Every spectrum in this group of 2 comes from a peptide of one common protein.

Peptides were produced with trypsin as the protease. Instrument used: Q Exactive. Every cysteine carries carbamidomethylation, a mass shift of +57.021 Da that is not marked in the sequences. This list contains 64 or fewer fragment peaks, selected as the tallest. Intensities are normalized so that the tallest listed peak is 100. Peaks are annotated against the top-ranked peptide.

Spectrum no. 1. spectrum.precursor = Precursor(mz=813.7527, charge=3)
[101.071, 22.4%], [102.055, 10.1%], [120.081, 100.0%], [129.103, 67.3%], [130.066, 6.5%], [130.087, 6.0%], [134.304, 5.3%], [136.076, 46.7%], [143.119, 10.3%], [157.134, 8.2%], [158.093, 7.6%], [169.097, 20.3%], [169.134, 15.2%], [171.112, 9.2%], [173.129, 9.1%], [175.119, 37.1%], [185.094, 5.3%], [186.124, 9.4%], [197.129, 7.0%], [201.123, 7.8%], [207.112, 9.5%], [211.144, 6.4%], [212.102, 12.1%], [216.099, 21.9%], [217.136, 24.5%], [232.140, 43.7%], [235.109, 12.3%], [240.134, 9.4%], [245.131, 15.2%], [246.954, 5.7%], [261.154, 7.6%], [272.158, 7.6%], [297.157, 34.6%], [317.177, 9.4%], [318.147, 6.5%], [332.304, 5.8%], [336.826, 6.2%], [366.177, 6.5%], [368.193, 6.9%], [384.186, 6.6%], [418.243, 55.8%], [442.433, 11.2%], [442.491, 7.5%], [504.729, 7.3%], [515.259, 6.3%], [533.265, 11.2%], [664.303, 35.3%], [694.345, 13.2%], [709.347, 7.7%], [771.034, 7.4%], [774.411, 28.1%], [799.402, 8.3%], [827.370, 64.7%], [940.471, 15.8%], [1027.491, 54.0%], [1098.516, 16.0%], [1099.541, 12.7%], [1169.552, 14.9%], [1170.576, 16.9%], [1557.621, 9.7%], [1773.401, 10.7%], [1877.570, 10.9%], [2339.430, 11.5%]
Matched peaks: y1+ +R (175.119); y4+ +SGV (418.243); y5+ +D (533.265); y6+ +M (664.303); y7+ +Y (827.370); y8+ +L (940.471); y9+ +S (1027.491); y10+ +A (1098.516); y11+ +A (1169.552); y20++ (1099.541); b6+ (774.411); y1-NH3+ (158.093); y5-H2O+ (515.259); internal-PA (169.097); internal-SL-CO (173.129); internal-SL (201.123); internal-QS (216.099); internal-SLA (272.158); internal-PAQ (297.157); internal-PAQS (384.186); imm(Q) (101.071); imm(E) (102.055); imm(F) (120.081); imm(Y) (136.076)
Potential peptides:
1. LKQEQFPAQSLAASLYMDSGVR | 98%

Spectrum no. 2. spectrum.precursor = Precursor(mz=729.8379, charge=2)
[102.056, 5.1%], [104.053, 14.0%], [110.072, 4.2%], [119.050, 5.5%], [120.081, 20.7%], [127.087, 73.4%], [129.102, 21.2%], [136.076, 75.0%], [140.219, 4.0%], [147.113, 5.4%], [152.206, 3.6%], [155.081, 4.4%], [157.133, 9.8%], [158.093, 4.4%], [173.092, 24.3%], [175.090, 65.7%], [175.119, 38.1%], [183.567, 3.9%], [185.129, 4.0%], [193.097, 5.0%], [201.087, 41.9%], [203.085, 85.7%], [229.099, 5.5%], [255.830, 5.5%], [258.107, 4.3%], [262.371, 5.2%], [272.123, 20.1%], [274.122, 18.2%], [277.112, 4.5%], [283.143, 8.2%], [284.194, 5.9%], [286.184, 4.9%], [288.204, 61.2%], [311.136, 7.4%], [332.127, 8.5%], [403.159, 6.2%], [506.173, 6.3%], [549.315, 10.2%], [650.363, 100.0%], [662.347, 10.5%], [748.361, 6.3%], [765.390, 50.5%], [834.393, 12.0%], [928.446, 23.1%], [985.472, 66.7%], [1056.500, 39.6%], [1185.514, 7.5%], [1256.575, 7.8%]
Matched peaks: y1+ +R (175.119); y2+ +L (288.204); y4+ +FN (549.315); y5+ +T (650.363); y6+ +N[Deamidated] (765.390); y7+ +Y (928.446); y8+ +G (985.472); y9+ +A (1056.500); y11+ +AE (1256.575); b2+ +AM (203.085); b3+ +A (274.122); b4+ +E (403.159); y1-NH3+ (158.093); y6-NH3+ (748.361); a2+ (175.090); internal-AE-CO (173.092); internal-AE (201.087); internal-EAG (258.107); internal-AEA (272.123); internal-MAE (332.127); imm(E) (102.056); imm(M) (104.053); imm(F) (120.081); imm(Y) (136.076)
Potential peptides:
1. AMAEAGYN[Deamidated]TFNLR | 95%

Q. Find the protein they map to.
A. Tyrosine phenol-lyase (tpl, A0A0B7GY79, Treponema phagedenis).

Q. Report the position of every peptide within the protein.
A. AMAEAGYNTFNLR (33-45), LKQEQFPAQSLAASLYMDSGVR (362-383).

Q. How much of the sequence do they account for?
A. Together they cover 35 out of 463 residues (8%).